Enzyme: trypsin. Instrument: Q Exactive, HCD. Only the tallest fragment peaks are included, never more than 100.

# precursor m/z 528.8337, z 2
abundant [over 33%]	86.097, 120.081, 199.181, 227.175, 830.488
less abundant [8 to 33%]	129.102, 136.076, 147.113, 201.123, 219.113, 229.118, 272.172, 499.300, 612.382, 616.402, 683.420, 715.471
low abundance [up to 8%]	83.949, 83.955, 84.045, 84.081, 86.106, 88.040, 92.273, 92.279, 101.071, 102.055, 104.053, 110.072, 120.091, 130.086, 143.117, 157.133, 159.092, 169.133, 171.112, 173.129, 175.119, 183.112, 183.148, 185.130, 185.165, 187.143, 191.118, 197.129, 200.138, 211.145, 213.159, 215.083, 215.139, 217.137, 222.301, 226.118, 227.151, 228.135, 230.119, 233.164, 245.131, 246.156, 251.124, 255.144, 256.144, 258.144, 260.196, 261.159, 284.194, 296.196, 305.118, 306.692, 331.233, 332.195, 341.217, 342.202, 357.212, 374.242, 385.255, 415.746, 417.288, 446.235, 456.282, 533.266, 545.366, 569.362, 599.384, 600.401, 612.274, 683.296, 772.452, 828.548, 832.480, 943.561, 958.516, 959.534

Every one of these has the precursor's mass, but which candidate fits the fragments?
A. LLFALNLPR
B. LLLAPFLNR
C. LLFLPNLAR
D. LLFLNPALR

Answer: A
b and y ions matched: 12 for A, 5 for B, 8 for C and 7 for D.

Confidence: 0.99
Annotation: imm. L/I at 86.097; imm. F at 120.081; AL-28 internal at 157.133; y1 at 175.119; LP-28 internal at 183.148; AL internal at 185.130; FA-28 internal at 191.118; a2 at 199.181; LN-28 internal at 200.138; LP internal at 211.145; FA internal at 219.113; b2 at 227.175; LN internal at 228.135; LF-28 internal at 233.164; y2-17 at 255.144; LF internal at 261.159; y2 at 272.172; y5(2+) at 306.692; LFA internal at 332.195; LNL internal at 341.217; b3 at 374.242; y3 at 385.255; y7(2+) at 415.746; y4 at 499.300; y5 at 612.382; y6 at 683.420; y7 at 830.488; y8 at 943.561